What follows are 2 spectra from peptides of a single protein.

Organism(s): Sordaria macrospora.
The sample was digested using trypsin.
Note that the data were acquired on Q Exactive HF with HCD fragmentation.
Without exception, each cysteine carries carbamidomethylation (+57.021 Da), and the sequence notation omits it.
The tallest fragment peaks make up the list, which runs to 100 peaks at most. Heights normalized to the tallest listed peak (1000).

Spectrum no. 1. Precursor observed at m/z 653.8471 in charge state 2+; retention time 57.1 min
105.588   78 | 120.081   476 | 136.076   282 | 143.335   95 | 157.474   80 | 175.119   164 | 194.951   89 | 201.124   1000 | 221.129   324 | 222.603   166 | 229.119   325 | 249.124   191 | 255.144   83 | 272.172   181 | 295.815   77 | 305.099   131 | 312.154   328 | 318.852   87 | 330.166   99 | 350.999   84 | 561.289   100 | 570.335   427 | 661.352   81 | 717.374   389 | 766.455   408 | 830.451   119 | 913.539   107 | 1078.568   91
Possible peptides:
1) DITFLM[Oxidation]GQIPR 99%
Marked peaks: [(120.08, "Imm-F"), (175.12, "y1+"), (201.12, "a2+"), (221.13, "internal TF-CO"), (229.12, "b2+"), (249.12, "internal TF"), (255.14, "y2-NH3+"), (272.17, "y2+"), (312.15, "b3-H2O+"), (330.17, "b3+"), (570.34, "y5+"), (717.37, "y6+"), (766.46, "y7-CH4SO+"), (830.45, "y7+"), (1078.57, "y9+")]

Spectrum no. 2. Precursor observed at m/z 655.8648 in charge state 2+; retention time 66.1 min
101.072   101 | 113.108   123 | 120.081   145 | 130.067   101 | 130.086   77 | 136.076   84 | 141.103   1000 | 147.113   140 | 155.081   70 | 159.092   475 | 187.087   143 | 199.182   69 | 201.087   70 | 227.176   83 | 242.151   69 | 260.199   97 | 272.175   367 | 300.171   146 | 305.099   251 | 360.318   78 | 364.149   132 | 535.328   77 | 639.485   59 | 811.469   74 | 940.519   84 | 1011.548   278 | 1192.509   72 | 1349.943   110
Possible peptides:
1) IWAEYIQFIK 99%
Marked peaks: [(101.07, "Imm-Q"), (120.08, "Imm-F"), (130.09, "y1-NH3+"), (136.08, "Imm-Y"), (147.11, "y1+"), (159.09, "Imm-W"), (201.09, "internal AE"), (242.15, "internal IQ"), (260.20, "y2+"), (272.18, "a2+"), (300.17, "b2+"), (364.15, "internal AEY"), (535.33, "y4+"), (811.47, "y6+"), (940.52, "y7+"), (1011.55, "y8+")]

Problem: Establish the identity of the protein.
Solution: mRNA 3'-end-processing protein RNA14 (SMACR_08606, A0A8S8ZT32).

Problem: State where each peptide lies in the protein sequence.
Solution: IWAEYIQFIK (364-373), DITFLMGQIPR (978-988).

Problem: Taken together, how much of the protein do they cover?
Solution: They cover 21 of 1151 residues (2%).